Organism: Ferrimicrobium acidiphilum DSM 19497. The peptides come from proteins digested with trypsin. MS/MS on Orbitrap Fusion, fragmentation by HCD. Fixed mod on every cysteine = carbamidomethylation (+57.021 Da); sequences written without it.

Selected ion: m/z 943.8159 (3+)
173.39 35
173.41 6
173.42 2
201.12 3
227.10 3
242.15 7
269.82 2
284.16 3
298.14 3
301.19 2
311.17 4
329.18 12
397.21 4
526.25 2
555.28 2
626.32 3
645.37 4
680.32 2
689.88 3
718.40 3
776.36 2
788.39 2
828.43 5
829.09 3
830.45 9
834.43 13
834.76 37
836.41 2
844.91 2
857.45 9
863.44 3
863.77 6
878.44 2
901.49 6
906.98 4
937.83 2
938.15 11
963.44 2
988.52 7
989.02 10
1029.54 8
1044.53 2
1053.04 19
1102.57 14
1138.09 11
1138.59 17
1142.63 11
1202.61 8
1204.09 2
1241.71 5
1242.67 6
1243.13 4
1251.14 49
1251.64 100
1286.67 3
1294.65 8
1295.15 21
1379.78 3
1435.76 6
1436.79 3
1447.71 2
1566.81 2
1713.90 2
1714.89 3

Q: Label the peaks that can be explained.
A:
- 645.37: y6
- 830.45: y8 +GQ
- 901.49: y9 +A
- 1029.54: y10 +Q
- 1142.63: y11 +L
- 1241.71: y12 +V
- 689.88: y13^2+ +H
- 718.40: y14^2+ +G
- 1566.81: y15 +M
- 1713.90: y16 +F
- 857.45: y16^2+
- 906.98: y17^2+ +V
- 988.52: y18^2+ +Y
- 1053.04: y19^2+ +E
- 1102.57: y20^2+ +V
- 1138.09: y21^2+ +A
- 1202.61: y22^2+ +E
- 1251.14: y23^2+ +P
- 1294.65: y24^2+ +S
- 863.44: y24^3+
- 242.15: b3 +AGL
- 329.18: b4 +S
- 555.28: b6 +PE
- 626.32: b7 +A
- 1044.53: y19-NH3^2+
- 311.17: b4-H2O
- 836.41: b9-H2O
- 301.19: a4
- 938.15: precursor-NH3^3+
- 201.12: internal LS
- 227.10: internal PE
- 298.14: internal PEA
- 397.21: internal PEAV
- 526.25: internal PEAVE
- 989.02: y18^2+ 13C
- 1138.59: y21^2+ 13C
- 1251.64: y23^2+ 13C
- 1295.15: y24^2+ 13C

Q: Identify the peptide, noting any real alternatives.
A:
1. AGLSPEAVEYVFMGHVLQAGQGQITAR - very high, 99%